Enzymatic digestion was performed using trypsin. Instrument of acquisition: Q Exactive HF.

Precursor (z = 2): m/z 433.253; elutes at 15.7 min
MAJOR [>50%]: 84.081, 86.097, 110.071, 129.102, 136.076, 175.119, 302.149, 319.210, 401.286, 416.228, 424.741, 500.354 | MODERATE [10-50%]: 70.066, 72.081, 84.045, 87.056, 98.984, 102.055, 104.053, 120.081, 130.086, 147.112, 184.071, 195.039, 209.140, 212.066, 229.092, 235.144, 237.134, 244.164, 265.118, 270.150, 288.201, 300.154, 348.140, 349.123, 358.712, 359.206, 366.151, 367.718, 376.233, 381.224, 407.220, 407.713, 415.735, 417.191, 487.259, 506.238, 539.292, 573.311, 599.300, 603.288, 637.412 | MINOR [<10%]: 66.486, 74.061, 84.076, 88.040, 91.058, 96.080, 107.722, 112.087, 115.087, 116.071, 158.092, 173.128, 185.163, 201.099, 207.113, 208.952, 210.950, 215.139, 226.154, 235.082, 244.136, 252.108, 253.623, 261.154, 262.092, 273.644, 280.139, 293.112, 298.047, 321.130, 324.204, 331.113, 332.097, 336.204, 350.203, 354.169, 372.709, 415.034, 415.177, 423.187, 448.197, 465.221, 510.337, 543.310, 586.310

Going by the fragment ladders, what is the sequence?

A neutral mass of 864.491 Da follows from the precursor at m/z 433.253 with charge 2+.

The y ions, taken from the C-terminus, build up from water plus a proton (19.018):
y1 175.119: +156.101 = R
y2 288.201: +113.082 = L/I
y3 401.286: +113.085 = L/I
y4 500.354: +99.068 = V
y5 637.412: +137.058 = H
Gap between the last y ion and the whole peptide (MH+): 228.09 = possibly M + P, or N + N (order not shown)

Here is the b series, read from the N-terminus and starting from a proton (1.007):
b2 229.092: +228.085 = possibly M + P, or N + N (order not shown)
b3 366.151: +137.059 = H
b4 465.221: +99.070 = V
Subtracting water and the last b ion from MH+: 382.27 = a gap, not read here

Result: (228.085 Da)HVLLR, incomplete where a mass is shown. Each L may be isoleucine.

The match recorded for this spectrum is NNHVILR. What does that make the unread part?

The gap of 228.085 is NN, calculated 228.086.
Its calculated mass is 864.493 Da, and the precursor gives 864.491.

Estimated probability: 0.99
Fragment ions:
* 319.210 = y5++
* 500.354 = y4
* 110.071 = H immonium
* 424.741 = prec-NH3++
* 401.286 = y3
* 175.119 = y1
* 86.097 = L/I immonium
* 72.081 = V immonium
* 637.412 = y5
* 212.066 = b2-NH3
* 366.151 = b3
* 349.123 = b3-NH3
* 288.201 = y2
* 87.056 = a1
* 367.718 = y6-NH3++
* 209.140 = int. HV-CO
* 376.233 = y6++
* 237.134 = int. HV
* 348.140 = b3-H2O
* 229.092 = b2
* 158.092 = y1-NH3
* 465.221 = b4
* 252.108 = int. NH
* 448.197 = b4-NH3
* 201.099 = a2
* 112.087 = R-NH3 immonium